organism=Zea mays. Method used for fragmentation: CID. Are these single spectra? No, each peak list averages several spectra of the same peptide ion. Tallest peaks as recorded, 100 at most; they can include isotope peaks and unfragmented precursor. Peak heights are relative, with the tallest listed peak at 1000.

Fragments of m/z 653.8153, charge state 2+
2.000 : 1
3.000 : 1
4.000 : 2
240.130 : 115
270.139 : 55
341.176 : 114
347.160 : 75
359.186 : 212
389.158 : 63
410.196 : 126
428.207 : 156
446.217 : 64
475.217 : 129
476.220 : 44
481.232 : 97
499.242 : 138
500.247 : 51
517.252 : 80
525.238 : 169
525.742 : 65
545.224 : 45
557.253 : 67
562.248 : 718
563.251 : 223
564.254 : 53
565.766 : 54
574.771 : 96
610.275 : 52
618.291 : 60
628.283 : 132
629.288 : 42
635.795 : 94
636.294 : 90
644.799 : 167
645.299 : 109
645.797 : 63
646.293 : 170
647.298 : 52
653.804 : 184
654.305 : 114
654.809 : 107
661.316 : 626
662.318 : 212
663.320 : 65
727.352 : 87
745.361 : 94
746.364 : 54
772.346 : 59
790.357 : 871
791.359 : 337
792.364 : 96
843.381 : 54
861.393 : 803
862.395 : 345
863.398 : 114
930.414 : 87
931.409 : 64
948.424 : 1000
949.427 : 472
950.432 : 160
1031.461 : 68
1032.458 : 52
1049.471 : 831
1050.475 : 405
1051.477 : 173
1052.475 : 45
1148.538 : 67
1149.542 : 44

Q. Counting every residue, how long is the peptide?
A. A total of 13 residues.

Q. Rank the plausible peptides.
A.
1) ASVTSAEVSQDGR - confident, 99%

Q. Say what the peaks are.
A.
347.160: y3
475.217: y4
562.248: y5
661.316: y6
790.357: y7
861.393: y8
948.424: y9
1049.471: y10
525.238: y10(2+)
1148.538: y11
574.771: y11(2+)
618.291: y12(2+)
359.186: b4
446.217: b5
517.252: b6
646.293: b7
745.361: b8
545.224: y5-NH3
772.346: y7-H2O
843.381: y8-H2O
930.414: y9-H2O
1031.461: y10-H2O
565.766: y11-H2O(2+)
240.130: b3-H2O
341.176: b4-H2O
428.207: b5-H2O
499.242: b6-H2O
628.283: b7-H2O
727.352: b8-H2O
644.799: precursor-H2O(2+)
653.804: precursor(2+)
389.158: internal TSAE
476.220: y4 iso1
500.247: b6-H2O iso1
525.742: y10(2+) iso1
563.251: y5 iso1
564.254: y5 iso2
629.288: b7-H2O iso1
645.299: precursor-H2O(2+) iso1
645.797: precursor-H2O(2+) iso2
647.298: b7 iso1
654.305: precursor(2+) iso1
654.809: precursor(2+) iso2
662.318: y6 iso1
663.320: y6 iso2
746.364: b8 iso1
791.359: y7 iso1
792.364: y7 iso2
862.395: y8 iso1
863.398: y8 iso2
931.409: y9-H2O iso1
949.427: y9 iso1
950.432: y9 iso2
1032.458: y10-H2O iso1
1050.475: y10 iso1
1051.477: y10 iso2
1052.475: y10 iso3
1149.542: y11 iso1

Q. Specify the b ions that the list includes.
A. b4, b5, b6, b7 and b8.

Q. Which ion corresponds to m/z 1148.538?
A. The ion at m/z 1148.538 is y11, corresponding to the last 11 residues (VTSAEVSQDGR), charge 1+.

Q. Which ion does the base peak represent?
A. Peak m/z 948.424 -> y9: the last 9 residues (SAEVSQDGR), charge 1+.

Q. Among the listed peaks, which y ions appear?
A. y3, y4, y5, y6, y7, y8, y9, y10, y11 and y12.